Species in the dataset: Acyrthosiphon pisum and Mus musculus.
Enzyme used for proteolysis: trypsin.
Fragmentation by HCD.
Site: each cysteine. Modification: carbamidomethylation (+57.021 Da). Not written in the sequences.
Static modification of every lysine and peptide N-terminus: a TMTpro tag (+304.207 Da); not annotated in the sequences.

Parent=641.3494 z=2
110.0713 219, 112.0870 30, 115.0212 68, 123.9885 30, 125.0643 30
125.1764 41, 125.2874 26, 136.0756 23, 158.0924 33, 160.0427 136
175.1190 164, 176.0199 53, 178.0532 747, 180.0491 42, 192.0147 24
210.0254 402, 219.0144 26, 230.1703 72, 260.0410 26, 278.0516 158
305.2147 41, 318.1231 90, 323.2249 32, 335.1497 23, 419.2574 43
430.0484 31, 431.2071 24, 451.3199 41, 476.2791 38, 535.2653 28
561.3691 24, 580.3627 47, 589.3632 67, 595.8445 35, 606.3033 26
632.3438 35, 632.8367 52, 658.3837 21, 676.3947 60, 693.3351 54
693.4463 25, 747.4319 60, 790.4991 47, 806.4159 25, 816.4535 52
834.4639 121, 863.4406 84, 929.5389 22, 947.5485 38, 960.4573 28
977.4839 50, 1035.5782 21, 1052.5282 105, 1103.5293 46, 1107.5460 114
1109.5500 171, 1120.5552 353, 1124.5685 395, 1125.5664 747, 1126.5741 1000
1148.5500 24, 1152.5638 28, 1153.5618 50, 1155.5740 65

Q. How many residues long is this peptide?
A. Its length is 9 residues.

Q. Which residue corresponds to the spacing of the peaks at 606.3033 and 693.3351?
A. The spacing of 87.0318 matches serine (S), whose residue mass is 87.0320.

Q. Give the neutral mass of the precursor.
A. Take the m/z, subtract 1.00728, multiply what remains by 2, and you get 1280.684 Da.

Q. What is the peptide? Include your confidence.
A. NGLSASLCR [confident]

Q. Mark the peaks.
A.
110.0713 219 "unassigned", 112.0870 30 "imm R-NH3", 115.0212 68 "unassigned", 123.9885 30 "unassigned", 125.0643 30 "unassigned"
125.1764 41 "unassigned", 125.2874 26 "unassigned", 136.0756 23 "unassigned", 158.0924 33 "y1-NH3", 160.0427 136 "unassigned"
175.1190 164 "y1", 176.0199 53 "unassigned", 178.0532 747 "unassigned", 180.0491 42 "unassigned", 192.0147 24 "unassigned"
210.0254 402 "unassigned", 219.0144 26 "unassigned", 230.1703 72 "unassigned", 260.0410 26 "unassigned", 278.0516 158 "unassigned"
305.2147 41 "tag ion", 318.1231 90 "y2-NH3", 323.2249 32 "unassigned", 335.1497 23 "y2", 419.2574 43 "b1"
430.0484 31 "unassigned", 431.2071 24 "y3-NH3", 451.3199 41 "unassigned", 476.2791 38 "b2", 535.2653 28 "y4"
561.3691 24 "a3", 580.3627 47 "unassigned", 589.3632 67 "b3", 595.8445 35 "unassigned", 606.3033 26 "y5"
632.3438 35 "parent-H2O 2+", 632.8367 52 "parent-NH3 2+", 658.3837 21 "b4-H2O", 676.3947 60 "b4", 693.3351 54 "y6"
693.4463 25 "unassigned", 747.4319 60 "b5", 790.4991 47 "unassigned", 806.4159 25 "y7", 816.4535 52 "b6-H2O"
834.4639 121 "b6", 863.4406 84 "y8", 929.5389 22 "b7-H2O", 947.5485 38 "b7", 960.4573 28 "unassigned"
977.4839 50 "unassigned", 1035.5782 21 "unassigned", 1052.5282 105 "unassigned", 1103.5293 46 "unassigned", 1107.5460 114 "unassigned"
1109.5500 171 "unassigned", 1120.5552 353 "unassigned", 1124.5685 395 "unassigned", 1125.5664 747 "unassigned", 1126.5741 1000 "unassigned"
1148.5500 24 "unassigned", 1152.5638 28 "unassigned", 1153.5618 50 "unassigned", 1155.5740 65 "unassigned"

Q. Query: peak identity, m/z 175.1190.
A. Peak at m/z 175.1190, assigned y1: the last residue (R), charge 1+.

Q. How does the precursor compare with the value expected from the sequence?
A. The m/z calculates to 641.3489, so the error is +0.8 ppm.

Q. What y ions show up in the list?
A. y1, y2, y4, y5, y6, y7 and y8.

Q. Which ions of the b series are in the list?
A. b1, b2, b3, b4, b5, b6 and b7.